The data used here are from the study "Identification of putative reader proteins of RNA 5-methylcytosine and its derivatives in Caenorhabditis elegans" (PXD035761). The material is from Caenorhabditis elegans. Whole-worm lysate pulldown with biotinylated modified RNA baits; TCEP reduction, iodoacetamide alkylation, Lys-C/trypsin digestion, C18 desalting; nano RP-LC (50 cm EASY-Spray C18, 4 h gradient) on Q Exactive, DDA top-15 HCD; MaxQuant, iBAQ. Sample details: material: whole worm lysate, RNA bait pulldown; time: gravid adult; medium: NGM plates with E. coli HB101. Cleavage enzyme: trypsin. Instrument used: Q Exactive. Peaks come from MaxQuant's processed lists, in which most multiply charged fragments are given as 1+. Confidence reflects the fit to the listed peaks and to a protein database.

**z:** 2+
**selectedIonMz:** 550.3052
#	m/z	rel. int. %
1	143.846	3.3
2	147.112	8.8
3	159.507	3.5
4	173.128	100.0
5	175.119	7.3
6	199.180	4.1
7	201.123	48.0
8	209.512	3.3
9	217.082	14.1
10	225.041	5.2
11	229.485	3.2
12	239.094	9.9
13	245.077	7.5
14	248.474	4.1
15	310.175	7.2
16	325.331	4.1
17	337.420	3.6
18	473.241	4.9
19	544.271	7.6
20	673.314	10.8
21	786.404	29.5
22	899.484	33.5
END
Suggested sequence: SLLLEAYYK
Assignment confidence: very high, 99%
Next best: -
PTMs: none
Elemental formula: C53H82N10O15
Monoisotopic mass: 1098.5961 Da
Precursor error: -0.2 ppm
Source protein: CCR4-NOT transcription complex subunit let-711 (let-711, Q20937)
Location: 1405-1413
Neutral mass: 1098.596 Da
Residues whose order the peaks leave open: S1-L2
Peaks accounted for:
147.112 → y1
310.175 → y2
473.241 → y3
544.271 → y4
673.314 → y5
786.404 → y6
899.484 → y7
201.123 → b2
173.128 → a2